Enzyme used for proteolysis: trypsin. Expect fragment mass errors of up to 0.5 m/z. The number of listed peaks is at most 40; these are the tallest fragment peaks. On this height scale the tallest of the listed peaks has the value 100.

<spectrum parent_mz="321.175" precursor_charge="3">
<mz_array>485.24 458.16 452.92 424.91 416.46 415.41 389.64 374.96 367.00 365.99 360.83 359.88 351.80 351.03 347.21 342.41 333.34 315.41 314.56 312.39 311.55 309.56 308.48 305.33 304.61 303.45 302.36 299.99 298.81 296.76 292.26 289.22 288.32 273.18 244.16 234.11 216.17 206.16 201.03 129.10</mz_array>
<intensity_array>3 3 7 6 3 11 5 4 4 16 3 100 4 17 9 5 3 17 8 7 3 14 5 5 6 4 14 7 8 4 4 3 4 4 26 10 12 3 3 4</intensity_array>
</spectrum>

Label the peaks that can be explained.
y2 234.11
y3 347.21
y6++ 359.88
y7+++ 302.36
a2 or y2-H2O 216.17
b2 or b4++ 244.16
parent-H2O+++ 315.41

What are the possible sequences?
1) GWKDQLSK: 0.98

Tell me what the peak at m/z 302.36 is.
That's y7+++ at m/z 302.36, in other words the last 7 residues (WKDQLSK), charge 3+.

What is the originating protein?
EGF-like domain-containing protein (A0A8W8MBP3), residues 186 to 193; number of other genes with the same peptide: 4.

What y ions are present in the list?
y2, y3, y6 and y7.

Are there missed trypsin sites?
1: after K3.